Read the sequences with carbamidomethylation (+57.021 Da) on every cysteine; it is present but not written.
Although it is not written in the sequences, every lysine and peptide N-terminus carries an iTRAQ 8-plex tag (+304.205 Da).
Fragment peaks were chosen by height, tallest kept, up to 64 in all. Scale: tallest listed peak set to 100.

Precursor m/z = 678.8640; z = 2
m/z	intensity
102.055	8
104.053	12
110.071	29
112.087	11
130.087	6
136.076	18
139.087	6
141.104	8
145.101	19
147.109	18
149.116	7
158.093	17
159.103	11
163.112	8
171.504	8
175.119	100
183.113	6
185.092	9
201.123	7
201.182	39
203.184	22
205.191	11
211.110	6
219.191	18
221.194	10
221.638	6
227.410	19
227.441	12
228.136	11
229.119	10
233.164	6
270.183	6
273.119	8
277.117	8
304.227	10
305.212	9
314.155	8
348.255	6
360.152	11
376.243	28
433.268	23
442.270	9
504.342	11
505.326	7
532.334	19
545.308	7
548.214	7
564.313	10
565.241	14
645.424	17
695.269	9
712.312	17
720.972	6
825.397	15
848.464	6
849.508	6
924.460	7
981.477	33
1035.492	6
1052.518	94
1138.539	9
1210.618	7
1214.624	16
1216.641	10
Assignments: 104.053 imm(M), 112.087 imm(R-NH3), 158.093 y1-NH3+, 175.119 y1+, 270.183 internal GVL, 273.119 y2-NH3+, 305.212 whole tag, 348.255 a1+, 360.152 y3-NH3+, 376.243 b1+, 433.268 b2+, 504.342 a3+, 532.334 b3+, 548.214 y5-NH3+, 565.241 y5+, 645.424 b4+, 695.269 y6-NH3+, 712.312 y6+, 825.397 y7+, 849.508 b6+, 924.460 y8+, 981.477 y9+
Call: AGVLFGMSDR (prob. 0.99)
Elemental formula: C52[13C]7H97N16[15N]O17S | Precursor error: -2.9 ppm | Intensity explained: 41% | Cleavages seen: 7 of 9

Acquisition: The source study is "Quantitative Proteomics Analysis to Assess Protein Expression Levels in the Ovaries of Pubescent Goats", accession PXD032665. This one is from Capra hircus. Digestion protease: trypsin. Spectra from Q Exactive HF.